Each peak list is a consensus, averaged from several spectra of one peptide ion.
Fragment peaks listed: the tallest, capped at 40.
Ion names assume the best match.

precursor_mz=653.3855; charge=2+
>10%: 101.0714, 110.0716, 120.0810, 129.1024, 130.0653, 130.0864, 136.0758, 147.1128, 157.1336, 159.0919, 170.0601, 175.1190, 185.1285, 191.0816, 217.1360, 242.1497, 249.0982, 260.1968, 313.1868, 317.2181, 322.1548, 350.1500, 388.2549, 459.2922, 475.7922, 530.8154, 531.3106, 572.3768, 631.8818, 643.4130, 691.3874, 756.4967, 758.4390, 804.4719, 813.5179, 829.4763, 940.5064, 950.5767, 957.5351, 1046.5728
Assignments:
m/z 147.1128: y1
m/z 260.1968: y2
m/z 317.2181: y3
m/z 388.2549: y4
m/z 459.2922: y5
m/z 572.3768: y6
m/z 643.4130: y7
m/z 756.4967: y8
m/z 813.5179: y9
m/z 950.5767: y10
m/z 475.7922: y10++
m/z 1046.5728: b11
m/z 129.1024: y1-H2O
m/z 130.0864: y1-NH3
m/z 531.3106: y11-NH3++
m/z 157.1336: internal-LA-CO
m/z 185.1285: internal-LA
m/z 242.1497: internal-IQ
m/z 313.1868: internal-IAAG
m/z 101.0714: immonium Q
m/z 110.0716: immonium H
Best match: [Carbamyl]-AIQHGLAIAAGIK
Confidence in the match: 0.99
Alternative assignments: nothing close
Modifications: carbamylation on the N-terminus
Explained intensity: 56%
Backbone bonds with an ion: 10 of 12
Organism: Escherichia coli

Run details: The sample was sourced from Escherichia coli. Fragmented by HCD.